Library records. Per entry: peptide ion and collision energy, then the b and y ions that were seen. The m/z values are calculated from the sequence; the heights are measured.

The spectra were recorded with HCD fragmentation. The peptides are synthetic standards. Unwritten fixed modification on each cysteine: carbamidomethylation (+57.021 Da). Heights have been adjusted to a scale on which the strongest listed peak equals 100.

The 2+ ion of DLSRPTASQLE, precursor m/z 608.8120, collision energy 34
148.06  64 = y1, 229.12  21 = b2, 261.14  62 = y2, 316.15  3 = b3,
371.20  14 = b7++, 414.71  11 = b8++, 472.25  22 = b4, 476.24  1 = y4,
478.74  7 = b9++, 535.29  7 = b10++, 670.35  9 = b6, 741.39  28 = b7,
745.37  2 = y7, 828.42  23 = b8, 901.47  1 = y8, 956.48  100 = b9,
988.51  9 = y9, 1069.56  10 = b10

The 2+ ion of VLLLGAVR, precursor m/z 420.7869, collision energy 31
175.12  12 = y1, 213.16  55 = b2, 258.17  1 = y5++, 274.19  2 = y2,
326.24  9 = b3, 345.22  3 = y3, 402.25  56 = y4, 515.33  64 = y5,
628.41  100 = y6, 741.50  14 = y7

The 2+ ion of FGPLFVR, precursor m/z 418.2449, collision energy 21
175.12  1 = y1, 205.10  9 = b2, 274.19  3 = y2, 302.15  2 = b3,
316.20  100 = y5++, 344.71  8 = y6++, 421.26  12 = y3, 534.34  5 = y4,
631.39  13 = y5, 688.41  13 = y6

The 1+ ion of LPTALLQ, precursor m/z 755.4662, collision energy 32
147.08  10 = y1, 211.14  14 = b2, 260.16  12 = y2, 312.19  11 = b3,
373.24  3 = y3, 383.23  100 = b4, 444.28  4 = y4, 496.31  80 = b5,
609.40  26 = b6, 642.38  13 = y6

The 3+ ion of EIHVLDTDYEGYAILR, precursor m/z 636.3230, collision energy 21
175.12  13 = y1, 288.20  13 = y2, 318.20  9 = y5++, 346.71  4 = y6++,
401.29  17 = y3, 462.23  9 = b8++, 472.32  52 = y4, 492.76  9 = y8++,
543.76  13 = b9++, 592.35  9 = b5, 608.28  26 = b10++, 635.39  22 = y5,
692.41  100 = y6, 718.32  9 = b12++, 808.42  4 = b7, 821.45  35 = y7,
923.45  52 = b8, 984.51  9 = y8, 1086.51  22 = b9, 1215.55  4 = b10,
1272.57  13 = b11

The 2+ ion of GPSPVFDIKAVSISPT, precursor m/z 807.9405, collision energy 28
155.08  5 = b2, 217.12  100 = y2, 242.11  8 = b3, 304.15  33 = y3,
339.17  1 = b4, 438.23  5 = b5, 504.27  3 = y5, 585.30  4 = b6,
674.37  2 = y7, 687.39  7 = y13++, 699.89  3 = b14++, 700.33  2 = b7,
748.41  2 = b15++, 802.47  3 = y8, 813.41  5 = b8, 915.55  2 = y9,
941.51  1 = b9, 1012.55  2 = b10, 1030.58  3 = y10, 1111.61  8 = b11,
1177.65  5 = y11, 1198.65  4 = b12, 1276.71  1 = y12, 1311.73  10 = b13,
1373.77  3 = y13, 1398.76  20 = b14, 1460.80  2 = y14

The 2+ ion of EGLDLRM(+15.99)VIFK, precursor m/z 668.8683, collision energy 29
147.11  62 = y1, 187.07  8 = b2, 294.18  100 = y2, 300.16  2 = b3,
407.27  14 = y3, 415.18  11 = b4, 416.21  6 = b7++, 461.78  28 = y7++,
465.74  19 = b8++, 522.28  6 = b9++, 604.35  19 = y10++, 653.37  5 = y5,
684.37  5 = b6, 809.47  2 = y6, 831.40  11 = b7, 922.55  9 = y7,
930.47  24 = b8, 1037.58  3 = y8, 1043.56  46 = b9, 1190.62  20 = b10

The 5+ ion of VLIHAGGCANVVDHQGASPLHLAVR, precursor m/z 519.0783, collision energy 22
213.16  32 = b2, 298.19  8 = y5++, 403.26  3 = y7++, 404.71  14 = b8++,
429.24  13 = y12+++, 440.23  4 = b9++, 458.31  10 = y4, 467.58  25 = y13+++,
497.25  18 = b10++, 500.61  100 = y14+++, 510.80  12 = y10++, 533.63  64 = y15+++,
546.78  8 = b11++, 567.28  32 = b17+++, 571.64  84 = y16+++, 595.32  49 = y17+++,
643.36  5 = y12++, 648.38  4 = b7, 648.67  4 = y18+++, 686.68  10 = y20+++,
700.87  9 = y13++, 710.36  39 = y21+++, 750.41  10 = y14++, 808.41  14 = b8,
879.45  10 = b9, 993.49  8 = b10